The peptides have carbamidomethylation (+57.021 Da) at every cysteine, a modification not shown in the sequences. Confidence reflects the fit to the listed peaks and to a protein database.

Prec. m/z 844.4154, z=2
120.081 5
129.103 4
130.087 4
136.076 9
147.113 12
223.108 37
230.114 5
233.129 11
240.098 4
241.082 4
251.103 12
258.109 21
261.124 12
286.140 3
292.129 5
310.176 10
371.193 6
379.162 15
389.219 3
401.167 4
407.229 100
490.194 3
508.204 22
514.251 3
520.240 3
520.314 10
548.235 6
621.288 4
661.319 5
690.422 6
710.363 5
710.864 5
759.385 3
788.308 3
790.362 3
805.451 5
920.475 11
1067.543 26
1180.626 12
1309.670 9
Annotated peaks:
y1+: 147.11
y2+: 310.18
y3+: 407.23
y4+: 520.31
y6+: 690.42
y7+: 805.45
y8+: 920.48
y9+: 1067.54
y10+: 1180.63
y11+: 1309.67
b2+: 251.10
b3+: 379.16
b4+: 508.20
b5+: 621.29
y1-H2O+: 129.10
y1-NH3+: 130.09
y3-H2O+: 389.22
y12-H2O++: 710.36
b4-H2O+: 490.19
a2+: 223.11
internal QE-CO: 230.11
internal PY-CO: 233.13
internal QE-H2O: 240.10
internal QE: 258.11
internal PY: 261.12
internal DGL: 286.14
internal YQ: 292.13
internal QEI: 371.19
internal DDGL: 401.17
F immonium: 120.08
Y immonium: 136.08
y12-H2O++ isotope: 710.86
Leading candidate: SYQEIFDDGLIPYK - firm
PTMs: none
Formula: C79H114N16O25
Monoisotopic mass: 1686.8141 Da
Share of listed intensity explained: 93%
Backbone bonds with an ion: 11 of 13
Protein: Pyocin immunity protein (GPY51_13225, A0A6L9JNY3)
Protein positions: 15-28
Organism: Photorhabdus laumondii
Residues the ladder does not order: S1-Y2, G9-L10

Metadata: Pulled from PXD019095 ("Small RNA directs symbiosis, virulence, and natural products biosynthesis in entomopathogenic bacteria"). The sample under study is from Photorhabdus laumondii. Proteins were subjected to digestion with trypsin. Mass spectrometer used: Q Exactive.